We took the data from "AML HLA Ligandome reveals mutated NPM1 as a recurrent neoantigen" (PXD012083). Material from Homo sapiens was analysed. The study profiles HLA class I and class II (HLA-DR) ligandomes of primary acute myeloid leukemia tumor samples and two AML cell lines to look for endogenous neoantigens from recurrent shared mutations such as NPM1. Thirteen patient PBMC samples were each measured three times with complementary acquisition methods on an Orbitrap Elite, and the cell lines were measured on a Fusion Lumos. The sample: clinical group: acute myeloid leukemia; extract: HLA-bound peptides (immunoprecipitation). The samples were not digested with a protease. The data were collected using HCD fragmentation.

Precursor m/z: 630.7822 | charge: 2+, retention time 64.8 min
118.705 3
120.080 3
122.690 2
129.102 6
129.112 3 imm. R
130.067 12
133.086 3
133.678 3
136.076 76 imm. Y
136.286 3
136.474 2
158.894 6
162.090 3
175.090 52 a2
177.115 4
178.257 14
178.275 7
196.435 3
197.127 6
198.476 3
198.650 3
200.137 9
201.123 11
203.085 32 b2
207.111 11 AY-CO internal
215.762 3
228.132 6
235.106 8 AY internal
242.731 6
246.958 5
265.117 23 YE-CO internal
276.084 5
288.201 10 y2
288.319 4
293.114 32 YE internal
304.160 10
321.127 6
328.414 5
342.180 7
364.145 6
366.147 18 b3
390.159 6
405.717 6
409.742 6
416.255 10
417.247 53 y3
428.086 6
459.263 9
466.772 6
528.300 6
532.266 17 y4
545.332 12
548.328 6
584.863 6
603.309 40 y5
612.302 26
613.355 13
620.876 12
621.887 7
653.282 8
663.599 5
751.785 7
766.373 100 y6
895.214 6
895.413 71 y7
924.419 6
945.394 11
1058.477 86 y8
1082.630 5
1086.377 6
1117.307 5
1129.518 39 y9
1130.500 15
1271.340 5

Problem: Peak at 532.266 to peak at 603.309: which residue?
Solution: They sit 71.043 apart, and that matches alanine (A) (residue mass 71.037).

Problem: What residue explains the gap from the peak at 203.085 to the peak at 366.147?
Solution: Observed difference: 163.062. Matching residue: tyrosine (Y). Residue mass: 163.063.

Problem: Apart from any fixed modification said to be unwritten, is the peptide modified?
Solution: No modifications to list.

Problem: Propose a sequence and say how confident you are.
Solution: MAYEYADERL
Match confidence: 0.99

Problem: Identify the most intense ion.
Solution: m/z 766.373 = y6; the last 6 residues (YADERL), charge 1+.